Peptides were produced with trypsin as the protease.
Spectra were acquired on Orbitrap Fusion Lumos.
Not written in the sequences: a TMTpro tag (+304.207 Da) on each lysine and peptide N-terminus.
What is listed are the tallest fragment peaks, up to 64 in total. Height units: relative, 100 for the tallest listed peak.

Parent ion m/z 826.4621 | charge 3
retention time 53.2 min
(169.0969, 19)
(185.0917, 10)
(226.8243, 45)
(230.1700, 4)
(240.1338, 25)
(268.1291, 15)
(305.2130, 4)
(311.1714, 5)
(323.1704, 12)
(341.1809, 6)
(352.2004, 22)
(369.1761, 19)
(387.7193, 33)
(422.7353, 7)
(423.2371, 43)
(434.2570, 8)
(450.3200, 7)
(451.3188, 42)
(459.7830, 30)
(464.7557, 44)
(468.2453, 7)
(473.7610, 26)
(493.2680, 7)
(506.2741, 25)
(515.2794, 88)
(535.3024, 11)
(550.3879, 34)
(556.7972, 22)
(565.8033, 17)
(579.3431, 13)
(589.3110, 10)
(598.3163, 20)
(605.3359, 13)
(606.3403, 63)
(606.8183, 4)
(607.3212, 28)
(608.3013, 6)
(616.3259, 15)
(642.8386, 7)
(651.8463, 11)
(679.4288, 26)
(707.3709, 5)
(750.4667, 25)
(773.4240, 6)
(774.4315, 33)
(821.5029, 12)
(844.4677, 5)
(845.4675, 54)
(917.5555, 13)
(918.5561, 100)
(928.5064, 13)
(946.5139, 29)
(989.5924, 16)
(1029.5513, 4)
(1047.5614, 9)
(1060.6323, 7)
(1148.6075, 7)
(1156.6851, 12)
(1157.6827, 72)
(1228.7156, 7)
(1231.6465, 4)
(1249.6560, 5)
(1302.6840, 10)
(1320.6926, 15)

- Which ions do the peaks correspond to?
  * 451.3188 = y1
* 550.3879 = y2
* 679.4288 = y3
* 750.4667 = y4
* 821.5029 = y5
* 918.5561 = y6
* 459.7830 = y6 2+
* 989.5924 = y7
* 1060.6323 = y8
* 1157.6827 = y9
* 579.3431 = y9 2+
* 1228.7156 = y10
* 434.2570 = b1
* 535.3024 = b2
* 606.3403 = b3
* 774.4315 = b5
* 845.4675 = b6
* 946.5139 = b7
* 1047.5614 = b8
* 1148.6075 = b9
* 1249.6560 = b10
* 1320.6926 = b11
* 928.5064 = b7-H2O
* 1029.5513 = b8-H2O
* 1231.6465 = b10-H2O
* 1302.6840 = b11-H2O
* 169.0969 = internal-AP
* 240.1338 = internal-APA
* 311.1714 = internal-APAA
* 341.1809 = internal-TAPA
* 369.1761 = internal-PAAE
* 468.2453 = internal-PAAEV
* 305.2130 = intact tag

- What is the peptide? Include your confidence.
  {"ETAPAATTTTAPAAPAAEVK": "secure"}

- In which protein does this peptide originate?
  Uncharacterized protein (Bd2577, Q6MK36), residues 21 to 40.

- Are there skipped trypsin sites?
  Missed sites: 0.

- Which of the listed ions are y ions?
  y1, y2, y3, y4, y5, y6, y7, y8, y9 and y10.

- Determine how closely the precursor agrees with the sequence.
  Error -1.0 ppm vs. calculated m/z 826.4629.